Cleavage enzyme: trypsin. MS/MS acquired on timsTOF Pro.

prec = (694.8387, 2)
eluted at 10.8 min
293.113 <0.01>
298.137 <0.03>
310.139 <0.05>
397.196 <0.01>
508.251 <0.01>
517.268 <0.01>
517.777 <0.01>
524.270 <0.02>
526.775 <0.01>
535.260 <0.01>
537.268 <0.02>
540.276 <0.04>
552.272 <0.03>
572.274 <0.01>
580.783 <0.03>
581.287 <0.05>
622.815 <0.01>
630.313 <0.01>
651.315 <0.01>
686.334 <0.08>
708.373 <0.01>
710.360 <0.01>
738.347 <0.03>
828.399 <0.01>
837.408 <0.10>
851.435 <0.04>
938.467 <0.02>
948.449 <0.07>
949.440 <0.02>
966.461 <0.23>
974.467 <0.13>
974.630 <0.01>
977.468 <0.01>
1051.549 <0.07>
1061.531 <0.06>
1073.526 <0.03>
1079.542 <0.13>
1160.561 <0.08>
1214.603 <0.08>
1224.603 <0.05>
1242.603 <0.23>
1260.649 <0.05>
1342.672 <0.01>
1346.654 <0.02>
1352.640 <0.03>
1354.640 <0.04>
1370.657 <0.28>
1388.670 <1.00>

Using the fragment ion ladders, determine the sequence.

Precursor neutral mass is 1387.663 Da (m/z 694.8387, charge state 2+).

For the y series, read from the C-terminus and start from water plus a proton (19.018):
y2 310.139: +291.121 = a gap, perhaps Q + Y
y(n) 974.467: +664.328 = an unread stretch
y(n) 1073.526: +99.059 = V
y(n) 1160.561: +87.035 = S
Gap from the last y ion to MH+: 228.11 = a gap, perhaps D + L/I, or E + V, or M + P

b series, read from the N-terminus, starting from a proton (1.007):
b(n) 552.272: +551.265 = an unread stretch
b(n) 708.373: +156.101 = R
b(n) 837.408: +129.035 = E
b(n) 966.461: +129.053 = E
b(n) 1079.542: +113.081 = L/I
b(n) 1242.603: +163.061 = Y
Final b -> MH+ less water: 128.06 = Q

Given the precursor mass, the b ion at 552.272 and the y ion at 974.467 break bonds that are 137.06 apart: H

These steps get as far as [gap 228.11]SVHREELYQ, leaving the gaps open. Read L as L or I.

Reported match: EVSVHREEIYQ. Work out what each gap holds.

EV weighs 228.111, for the gap of 228.11.
The whole peptide comes to 1387.673 Da, against 1387.663 measured.

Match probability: 0.99
Peaks accounted for: p 1388.670, b10 1242.603, b8 966.461, y7 974.467, b9 1079.542, b7 837.408, p-NH3²⁺ 686.334, a10 1214.603, y9 1160.561, a9 1051.549, b8-H2O 948.449, b9-H2O 1061.531, y2 310.139, b10-H2O 1224.603, b9²⁺ 540.276, y9²⁺ 580.783, y8 1073.526, b5 552.272, b3-H2O 298.137, a8 938.467, b8-NH3 949.440, y8²⁺ 537.268, y9-NH3²⁺ 572.274, y2-NH3 293.113, b6 708.373, y10²⁺ 630.313